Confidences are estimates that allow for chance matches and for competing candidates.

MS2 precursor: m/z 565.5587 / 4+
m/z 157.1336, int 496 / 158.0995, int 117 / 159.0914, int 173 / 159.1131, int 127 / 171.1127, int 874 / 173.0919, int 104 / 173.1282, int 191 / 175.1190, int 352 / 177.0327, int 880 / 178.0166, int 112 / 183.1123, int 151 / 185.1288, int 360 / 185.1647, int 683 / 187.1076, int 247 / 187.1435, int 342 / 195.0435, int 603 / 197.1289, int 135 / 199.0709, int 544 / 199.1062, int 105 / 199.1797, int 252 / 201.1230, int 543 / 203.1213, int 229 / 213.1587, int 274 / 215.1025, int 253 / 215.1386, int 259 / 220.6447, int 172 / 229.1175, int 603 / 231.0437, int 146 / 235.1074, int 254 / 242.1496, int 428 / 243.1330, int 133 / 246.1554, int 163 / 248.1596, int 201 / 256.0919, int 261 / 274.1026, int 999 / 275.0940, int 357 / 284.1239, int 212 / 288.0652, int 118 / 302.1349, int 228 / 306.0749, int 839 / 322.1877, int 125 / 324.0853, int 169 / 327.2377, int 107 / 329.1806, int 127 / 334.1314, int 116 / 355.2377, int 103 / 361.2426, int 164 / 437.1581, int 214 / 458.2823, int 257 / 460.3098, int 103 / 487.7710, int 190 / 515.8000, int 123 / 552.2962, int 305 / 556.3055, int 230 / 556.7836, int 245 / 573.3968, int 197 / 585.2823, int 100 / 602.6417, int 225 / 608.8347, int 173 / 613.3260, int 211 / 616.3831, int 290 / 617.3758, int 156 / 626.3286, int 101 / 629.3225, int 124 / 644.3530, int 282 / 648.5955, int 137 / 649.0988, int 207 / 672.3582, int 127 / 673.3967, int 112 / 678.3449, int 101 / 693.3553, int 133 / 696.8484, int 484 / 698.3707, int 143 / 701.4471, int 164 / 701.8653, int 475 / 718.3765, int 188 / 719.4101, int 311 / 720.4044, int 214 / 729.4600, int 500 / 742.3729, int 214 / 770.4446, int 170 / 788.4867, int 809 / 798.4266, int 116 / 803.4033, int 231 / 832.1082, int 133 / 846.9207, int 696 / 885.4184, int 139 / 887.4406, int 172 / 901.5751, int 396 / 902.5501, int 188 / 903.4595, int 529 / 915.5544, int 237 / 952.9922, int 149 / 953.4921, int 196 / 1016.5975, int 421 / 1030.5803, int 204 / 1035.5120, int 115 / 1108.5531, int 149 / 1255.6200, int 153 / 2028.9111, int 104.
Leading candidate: GLALVLSNVHFTGEKELEFR (secure)
Modifications: none
Theoretical neutral mass: 2258.2059 Da
Backbone bonds with an ion: 12 of 19
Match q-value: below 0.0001
From protein: Caspase-2 (CASP2, P42575)
Residues: 200-219
Taxon: Homo sapiens
Observed mass: 2258.206 Da
Order not fixed by the main ion series: G1-L2, N8-V9, T12-K15, E16-E18
Identified fragments: b2 171.1127, y14²⁺ 846.9207, y15²⁺ 903.4595, y11²⁺ 696.8484, b3 242.1496, y1 175.1190, y13²⁺ 803.4033, y15³⁺ 602.6417, y16²⁺ isotope 953.4921, y10 1255.6200, y16²⁺ 952.9922, y9 1108.5531, y5 693.3553, y2 322.1877, a4 327.2377, b4 355.2377

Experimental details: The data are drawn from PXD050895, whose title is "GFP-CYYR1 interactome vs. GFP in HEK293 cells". The sample was obtained from Homo sapiens. The sample: strain: HEK293; material: cell lysate; extract: GFP-Trap affinity pull-down. Protein cleavage by trypsin. Fragmentation: HCD; instrument: Q Exactive HF-X.